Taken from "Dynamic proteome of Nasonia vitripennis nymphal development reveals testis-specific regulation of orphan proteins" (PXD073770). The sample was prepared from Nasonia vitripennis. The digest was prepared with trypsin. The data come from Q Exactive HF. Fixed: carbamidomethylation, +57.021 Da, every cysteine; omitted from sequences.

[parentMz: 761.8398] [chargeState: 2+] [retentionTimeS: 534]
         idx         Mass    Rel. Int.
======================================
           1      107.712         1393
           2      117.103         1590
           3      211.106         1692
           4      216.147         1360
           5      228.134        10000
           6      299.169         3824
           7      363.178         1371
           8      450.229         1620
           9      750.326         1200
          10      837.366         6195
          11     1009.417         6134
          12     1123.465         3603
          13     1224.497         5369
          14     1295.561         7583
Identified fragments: 450.229 (y4), 750.326 (y7 +AND), 837.366 (y8 +S), 1009.417 (y10 +GD), 1123.465 (y11 +N), 1224.497 (y12 +T), 1295.561 (y13 +A), 228.134 (b2 +VQ), 299.169 (b3 +A), 211.106 (b2-NH3)
Possible peptides:
* VQATNGDSANDTSSR (0.99)
Calculated monoisotopic mass: 1521.6655 Da
Precursor error: -0.3 ppm
Source protein: Adenylosuccinate synthetase (100116750, A0A7M7G2D9)
Residues: 7-21
Observed mass: 1521.665 Da